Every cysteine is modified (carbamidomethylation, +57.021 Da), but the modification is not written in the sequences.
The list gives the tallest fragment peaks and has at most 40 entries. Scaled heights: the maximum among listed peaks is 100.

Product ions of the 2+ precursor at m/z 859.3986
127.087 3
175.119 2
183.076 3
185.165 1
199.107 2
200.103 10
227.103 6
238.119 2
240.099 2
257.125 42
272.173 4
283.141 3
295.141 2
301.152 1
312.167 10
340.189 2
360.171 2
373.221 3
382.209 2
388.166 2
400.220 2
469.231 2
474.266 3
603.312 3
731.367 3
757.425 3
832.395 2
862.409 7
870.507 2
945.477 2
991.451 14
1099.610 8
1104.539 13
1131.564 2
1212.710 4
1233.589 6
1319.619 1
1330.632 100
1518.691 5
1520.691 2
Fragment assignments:
y11	1330.632
b3	257.125
y8	991.451
y9	1104.539
b2	200.103
y7	862.409
PE internal	227.103
y10	1233.589
y13	1518.691
y2	272.173
y3	373.221
y6	731.367
b2-17	183.076
y4	474.266
y5	603.312
a4	360.171
PEI internal	340.189
y1	175.119
b4	388.166
TP internal	199.107
b3-17	240.099
PEIE internal	469.231
Best candidate: AQGMPEIEMQETTPR, probability 99%
Calculated monoisotopic mass: 1716.7811 Da; Mass error: +0.9 ppm; Matched intensity: 82%; Backbone bonds with an ion: 13 of 14; Organism: Enterobacter cloacae

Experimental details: Origin (species): Enterobacter cloacae. Sample conditions: strain: ATCC 23355; material: cell lysate; extract: streptavidin enrichment of click-labelled proteins. The digestion used trypsin. Tandem mass spectra were obtained on Q Exactive Plus. Fragments with a clear isotope pattern were recalculated as singly charged ions.